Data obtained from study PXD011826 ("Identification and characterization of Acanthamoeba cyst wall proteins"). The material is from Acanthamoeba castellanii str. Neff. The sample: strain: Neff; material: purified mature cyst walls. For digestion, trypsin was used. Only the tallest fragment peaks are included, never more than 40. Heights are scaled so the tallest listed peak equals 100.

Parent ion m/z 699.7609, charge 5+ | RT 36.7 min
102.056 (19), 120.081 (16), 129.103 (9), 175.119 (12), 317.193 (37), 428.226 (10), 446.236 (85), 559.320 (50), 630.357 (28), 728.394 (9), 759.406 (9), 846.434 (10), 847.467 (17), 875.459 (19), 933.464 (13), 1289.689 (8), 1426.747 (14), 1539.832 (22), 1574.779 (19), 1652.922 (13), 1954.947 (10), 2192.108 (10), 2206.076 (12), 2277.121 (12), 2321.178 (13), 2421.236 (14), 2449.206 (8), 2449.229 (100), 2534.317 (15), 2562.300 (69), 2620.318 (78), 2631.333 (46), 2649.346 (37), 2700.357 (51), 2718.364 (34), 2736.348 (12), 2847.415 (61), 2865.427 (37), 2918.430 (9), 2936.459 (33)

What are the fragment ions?
* 175.119 = y1
* 317.193 = y3
* 446.236 = y4
* 559.320 = y5
* 630.357 = y6
* 759.406 = y7
* 846.434 = y8
* 933.464 = y9
* 2206.076 = y19
* 2277.121 = y20
* 2620.318 = y23
* 129.103 = b2^2
* 728.394 = b7
* 875.459 = b8
* 1289.689 = b12
* 1426.747 = b13
* 1539.832 = b14
* 1652.922 = b15
* 2321.178 = b20
* 2449.229 = b21
* 2562.300 = b22
* 2649.346 = b23
* 2865.427 = b25
* 2936.459 = b26
* 428.226 = y4-18
* 2631.333 = b23-18
* 2718.364 = b24-18
* 2847.415 = b25-18
* 2918.430 = b26-18
* 847.467 = a8
* 2421.236 = a21
* 2534.317 = a22
* 102.056 = immonium E
* 120.081 = immonium F

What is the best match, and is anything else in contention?
KKAGVDEFPFVAHLLSWEHEQISSEALEAAR (0.99)